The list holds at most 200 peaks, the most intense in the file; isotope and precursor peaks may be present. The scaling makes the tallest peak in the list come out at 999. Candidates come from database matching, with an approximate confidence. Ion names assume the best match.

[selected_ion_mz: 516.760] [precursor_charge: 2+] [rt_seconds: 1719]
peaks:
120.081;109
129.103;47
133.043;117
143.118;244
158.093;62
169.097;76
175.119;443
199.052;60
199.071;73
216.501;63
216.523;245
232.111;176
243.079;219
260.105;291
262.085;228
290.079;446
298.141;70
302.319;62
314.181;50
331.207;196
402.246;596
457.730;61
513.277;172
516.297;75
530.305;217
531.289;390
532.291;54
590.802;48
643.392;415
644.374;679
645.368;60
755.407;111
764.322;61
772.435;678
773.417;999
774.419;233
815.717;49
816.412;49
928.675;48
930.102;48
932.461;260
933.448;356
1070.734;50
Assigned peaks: 175.119 (y1) | 331.207 (y3) | 402.246 (y4) | 531.289 (y5) | 644.374 (y6) | 773.417 (y7) | 933.448 (y8) | 260.105 (b2) | 158.093 (y1-NH3) | 314.181 (y3-NH3) | 755.407 (y7-H2O) | 232.111 (a2) | 262.085 (C[+57.0215]E-CO internal) | 290.079 (C[+57.0215]E internal) | 133.043 (imm(C(cam))) | 532.291 (y5 M+1) | 774.419 (y7 M+1)
Potential peptides: {"VC[+57.0215]EIQ[+0.9840]AGVR": "fairly confident"}
Elemental formula: C42H73N13O15S
Bonds covered: 7 of 8
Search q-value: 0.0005
Measured neutral mass: 1031.505 Da
Residues the ladder does not order: G7-V8

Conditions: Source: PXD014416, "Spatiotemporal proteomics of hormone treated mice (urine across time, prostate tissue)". Organism: Mus musculus. Conditions of this sample: material: prostate; treatment: untreated; time: 8 weeks. Proteins were subjected to digestion with trypsin. Peptides were fragmented with HCD and the spectra were recorded on Q Exactive.